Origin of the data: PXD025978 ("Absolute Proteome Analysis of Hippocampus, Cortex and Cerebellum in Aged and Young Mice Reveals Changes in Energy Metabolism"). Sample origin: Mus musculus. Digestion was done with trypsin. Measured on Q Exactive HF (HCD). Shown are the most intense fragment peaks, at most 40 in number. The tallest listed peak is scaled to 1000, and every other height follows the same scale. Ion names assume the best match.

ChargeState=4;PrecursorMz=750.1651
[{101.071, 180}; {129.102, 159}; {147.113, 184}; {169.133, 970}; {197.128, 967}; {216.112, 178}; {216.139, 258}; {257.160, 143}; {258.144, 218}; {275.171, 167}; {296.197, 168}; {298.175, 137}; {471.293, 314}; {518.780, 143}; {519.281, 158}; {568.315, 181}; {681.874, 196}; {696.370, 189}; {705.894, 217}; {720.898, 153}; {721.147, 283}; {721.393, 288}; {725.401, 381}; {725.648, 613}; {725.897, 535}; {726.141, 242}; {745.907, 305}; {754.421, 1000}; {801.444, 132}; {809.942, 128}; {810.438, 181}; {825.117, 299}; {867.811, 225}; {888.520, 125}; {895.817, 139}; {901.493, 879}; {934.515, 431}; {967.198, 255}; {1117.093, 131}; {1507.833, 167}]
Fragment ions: 147.113 = y1 +K, 275.171 = y2 +Q, 471.293 = y4 +PV, 705.894 = y12(2+), 1507.833 = y13 +P, 754.421 = y13(2+), 801.444 = y21(3+), 825.117 = y22(3+) +A, 867.811 = y23(3+) +Q, 901.493 = y24(3+) +T, 934.515 = y25(3+) +V, 725.401 = y26(4+) +P, 197.128 = b2 +VP, 296.197 = b3 +V, 568.315 = b11(2+), 681.874 = b13(2+) +VQ, 745.907 = b14(2+) +Q, 129.102 = y1-18, 257.160 = y2-18, 258.144 = y2-17, 809.942 = y14-17(2+), 169.133 = a2, 298.175 = internal PVT, 101.071 = imm. Q, 725.648 = y26(4+) isotope, 725.897 = y26(4+) 2nd isotope, 810.438 = y14-17(2+) isotope
Peptide candidates:
1. VPVTQATRGPQVQQPPPSNRFLQPVQK - 90%
Modified residues: none | Chemical formula: C133H217N41O38 | Monoisotopic mass: 2996.6308 Da | Error: +0.2 ppm | Matched intensity: 79% | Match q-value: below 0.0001 | Source protein: Protein transport protein Sec23A (Sec23a, Q01405) | Species: Mus musculus | Observed mass: 2996.631 Da | Order not shown by the fragments: T7-Q11, V12-Q13, P16-Q23, P24-V25